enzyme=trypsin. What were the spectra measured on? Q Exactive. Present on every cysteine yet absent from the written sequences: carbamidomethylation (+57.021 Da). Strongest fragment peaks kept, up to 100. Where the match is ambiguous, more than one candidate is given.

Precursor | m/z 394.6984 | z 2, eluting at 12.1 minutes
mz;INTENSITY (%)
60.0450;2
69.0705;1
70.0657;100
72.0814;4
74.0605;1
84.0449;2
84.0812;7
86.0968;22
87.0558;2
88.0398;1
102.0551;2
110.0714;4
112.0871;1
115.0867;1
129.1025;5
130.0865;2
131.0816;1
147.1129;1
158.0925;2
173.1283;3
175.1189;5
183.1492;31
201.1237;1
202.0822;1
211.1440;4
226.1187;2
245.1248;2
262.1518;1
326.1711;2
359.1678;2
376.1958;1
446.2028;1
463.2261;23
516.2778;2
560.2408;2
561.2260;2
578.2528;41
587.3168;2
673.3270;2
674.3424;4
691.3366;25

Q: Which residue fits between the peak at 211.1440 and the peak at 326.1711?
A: Here the gap is 115.0271, a match for aspartate (D) with its residue mass of 115.0269.

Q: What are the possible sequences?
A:
1) PLDSNSR (high)

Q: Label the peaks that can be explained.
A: 70.07: P immonium, 578.25: y5, 183.15: a2, 691.34: y6, 463.23: y4, 86.10: L/I immonium, 175.12: y1, 211.14: b2, 158.09: y1-NH3, 560.24: y5-H2O, 245.12: y2-NH3, 561.23: y5-NH3, 87.06: N immonium, 673.33: y6-H2O, 359.17: y3-NH3, 60.05: S immonium, 326.17: b3, 262.15: y2, 112.09: R-NH3 immonium, 376.20: y3, 202.08: int SN, 446.20: y4-NH3, 88.04: D immonium

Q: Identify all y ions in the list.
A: y1, y2, y3, y4, y5 and y6.

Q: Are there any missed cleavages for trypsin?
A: Missed sites: 0.

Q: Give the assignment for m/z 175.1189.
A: That peak, m/z 175.1189, is y1: the last residue (R), charge 1+.

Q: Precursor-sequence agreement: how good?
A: Using the theoretical m/z of 394.6985, one obtains an error of -0.2 ppm.